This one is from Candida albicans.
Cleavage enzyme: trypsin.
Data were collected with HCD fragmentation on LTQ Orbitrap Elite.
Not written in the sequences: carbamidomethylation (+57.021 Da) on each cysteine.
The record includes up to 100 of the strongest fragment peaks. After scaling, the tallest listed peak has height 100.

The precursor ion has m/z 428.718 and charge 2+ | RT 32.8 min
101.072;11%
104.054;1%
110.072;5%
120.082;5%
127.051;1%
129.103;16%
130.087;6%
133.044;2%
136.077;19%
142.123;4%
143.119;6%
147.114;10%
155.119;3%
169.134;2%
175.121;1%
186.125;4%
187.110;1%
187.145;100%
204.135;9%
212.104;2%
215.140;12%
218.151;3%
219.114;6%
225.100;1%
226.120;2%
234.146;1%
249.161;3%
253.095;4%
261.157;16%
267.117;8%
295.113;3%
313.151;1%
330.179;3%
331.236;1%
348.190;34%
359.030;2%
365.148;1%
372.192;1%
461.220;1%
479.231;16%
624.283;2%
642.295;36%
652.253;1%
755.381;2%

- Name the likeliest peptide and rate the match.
  TLYMSGGK - confident, 99%

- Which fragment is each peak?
  immonium M	104.054
y1-H2O	129.103
y1-NH3	130.087
immonium Y	136.077
y1	147.114
y2-H2O	186.125
y2-NH3	187.110
a2	187.145
y2	204.135
b2	215.140
y3	261.157
internal YM-CO	267.117
internal YM	295.113
y4-H2O	330.179
y4	348.190
y5-H2O	461.220
y5	479.231
y6-H2O	624.283
y6	642.295
y7	755.381

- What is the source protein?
  Pyruvate dehydrogenase E1 component subunit beta (PDB1, Q5A5V6), residues 149 to 156.